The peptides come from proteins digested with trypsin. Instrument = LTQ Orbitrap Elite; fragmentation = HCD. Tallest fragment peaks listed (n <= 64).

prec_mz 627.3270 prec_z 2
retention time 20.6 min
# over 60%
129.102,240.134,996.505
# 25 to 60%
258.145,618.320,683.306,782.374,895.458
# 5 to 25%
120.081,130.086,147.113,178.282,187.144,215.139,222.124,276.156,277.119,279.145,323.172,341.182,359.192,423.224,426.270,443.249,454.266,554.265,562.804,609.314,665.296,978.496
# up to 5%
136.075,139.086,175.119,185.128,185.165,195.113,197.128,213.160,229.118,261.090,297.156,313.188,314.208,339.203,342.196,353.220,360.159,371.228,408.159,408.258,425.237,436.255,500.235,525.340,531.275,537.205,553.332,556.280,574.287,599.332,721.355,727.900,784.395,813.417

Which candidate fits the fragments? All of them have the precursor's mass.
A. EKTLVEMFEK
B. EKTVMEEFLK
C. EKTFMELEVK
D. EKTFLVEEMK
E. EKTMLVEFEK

Answer A: EKTLVEMFEK. Matched ions (b and y): 12 for A, 7 for B, 7 for C, 7 for D and 10 for E.

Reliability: secure, 99%
Peak annotations:
immonium F 120.081
y1-H2O 129.102
y1-NH3 130.086
y1 147.113
int(LV-CO) 185.165
int(TL-CO) 187.144
int(TL-H2O) 197.128
int(LV) 213.160
int(TL) 215.139
int(VE) 229.118
b2-H2O 240.134
b2 258.145
int(EM) 261.090
y2 276.156
int(FE) 277.119
int(TLV) 314.208
b3-H2O 341.182
b3 359.192
int(VEM) 360.159
int(EMF) 408.159
y3 423.224
int(TLVE) 443.249
b4-H2O 454.266
b5-H2O 553.332
y4 554.265
y9²⁺ 562.804
precursor-H2O²⁺ 618.320
y5-H2O 665.296
y5 683.306
y6 782.374
b7-H2O 813.417
y7 895.458
b8 978.496
y8 996.505